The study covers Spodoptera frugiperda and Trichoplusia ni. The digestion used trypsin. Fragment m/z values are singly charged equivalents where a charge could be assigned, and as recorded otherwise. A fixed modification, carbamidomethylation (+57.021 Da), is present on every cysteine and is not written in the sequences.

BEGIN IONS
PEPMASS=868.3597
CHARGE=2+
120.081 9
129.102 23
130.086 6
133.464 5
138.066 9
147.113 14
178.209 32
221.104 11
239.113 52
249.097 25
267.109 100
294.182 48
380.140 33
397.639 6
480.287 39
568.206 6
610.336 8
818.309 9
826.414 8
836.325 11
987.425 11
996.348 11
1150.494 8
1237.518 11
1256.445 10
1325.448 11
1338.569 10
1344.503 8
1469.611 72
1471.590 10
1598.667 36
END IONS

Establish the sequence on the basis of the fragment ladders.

A neutral mass of 1734.705 Da follows from the precursor at m/z 868.3597 with charge 2+.

y series read C-terminus first; origin at water plus a proton (19.018):
y1 147.113: +128.095 = K
y2 294.182: +147.069 = F
y4 480.287: +186.105 = tentatively S + V, order unknown
y? 987.425: +507.138 = an unassigned stretch
y? 1150.494: +163.069 = Y
y? 1237.518: +87.024 = S
y? 1338.569: +101.051 = T
y? 1469.611: +131.042 = M
y? 1598.667: +129.056 = E
MH+ exceeds the last y ion by 137.05, corresponding to H

b ladder (N-terminus first), start = proton (1.007):
b2 267.109: +266.102 = tentatively E + H, order unknown
b? 836.325: +569.216 = an unassigned stretch
b? 996.348: +160.023 = C(+57.02)
b? 1256.445: +260.097 = tentatively E + M, or P + Y, order unknown

Given the precursor mass, the b ion at 836.325 and the y ion at 987.425 break bonds that are 87.03 apart: S

Together the steps give HEMTSYSC[260.097 Da][186.105 Da]FK, with each open stretch written as its mass.

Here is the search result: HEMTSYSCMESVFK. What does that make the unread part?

Gap 260.097 -> ME (260.083)
Gap 186.105 -> SV (186.100)
The whole peptide comes to 1734.705 Da, against 1734.705 measured.

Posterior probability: 99%
Peak annotations:
| m/z | ion |
|---|---|
| 120.081 | immonium F |
| 129.102 | y1-H2O+ |
| 130.086 | y1-NH3+ |
| 147.113 | y1+ |
| 239.113 | a2+ |
| 249.097 | b2-H2O+ |
| 267.109 | b2+ |
| 294.182 | y2+ |
| 380.140 | b3-H2O+ |
| 480.287 | y4+ |
| 818.309 | b7-H2O+ |
| 836.325 | b7+ |
| 987.425 | y8+ |
| 996.348 | b8+ |
| 1150.494 | y9+ |
| 1237.518 | y10+ |
| 1256.445 | b10+ |
| 1325.448 | b11-H2O+ |
| 1338.569 | y11+ |
| 1469.611 | y12+ |
| 1598.667 | y13+ |